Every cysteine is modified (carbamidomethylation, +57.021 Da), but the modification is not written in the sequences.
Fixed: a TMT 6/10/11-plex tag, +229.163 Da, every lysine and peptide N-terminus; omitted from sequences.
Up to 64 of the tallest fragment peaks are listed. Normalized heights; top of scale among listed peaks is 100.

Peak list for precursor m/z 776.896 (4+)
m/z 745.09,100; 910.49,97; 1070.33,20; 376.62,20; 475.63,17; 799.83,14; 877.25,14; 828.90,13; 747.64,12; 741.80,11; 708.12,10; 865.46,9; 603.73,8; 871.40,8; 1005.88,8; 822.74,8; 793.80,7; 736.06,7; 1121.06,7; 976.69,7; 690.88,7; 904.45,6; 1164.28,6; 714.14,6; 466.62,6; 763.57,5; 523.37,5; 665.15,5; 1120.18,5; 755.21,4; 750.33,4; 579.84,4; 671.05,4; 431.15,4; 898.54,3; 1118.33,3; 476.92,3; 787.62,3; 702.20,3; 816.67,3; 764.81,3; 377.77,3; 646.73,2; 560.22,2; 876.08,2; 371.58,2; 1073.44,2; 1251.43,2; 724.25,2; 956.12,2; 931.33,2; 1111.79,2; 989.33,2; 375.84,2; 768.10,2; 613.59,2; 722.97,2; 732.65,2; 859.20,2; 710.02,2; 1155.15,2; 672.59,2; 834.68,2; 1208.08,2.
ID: CSLQ[+0.9840]AAAILDANDAHQTETSSSQVK (prob. 70%) / CSLQAAAILDAN[+0.9840]DAHQTETSSSQVK (prob. 10%) / something unlisted (prob. 20%)
These differ only in where the modification sits.
Neutral mass: 3103.555 Da
Peak labels (first sequence):
  376.62 y1
  377.77 y1 isotope
  475.63 y2
  603.73 y3
  690.88 y4
  787.62 b13(2+)
  877.25 y23(3+)

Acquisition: The sample material stems from Homo sapiens. Sample details: run type: fraction series; material: hiPSC-derived pancreatic endocrine cells and adult pancreatic islets (mixed in TMT pool); extract: basic pH reversed-phase peptide fraction. The peptides result from digestion with trypsin. The measurements used Orbitrap Fusion as the mass spectrometer and CID for fragmentation. Fragments were measured at unit resolution, so match them within 0.5 m/z.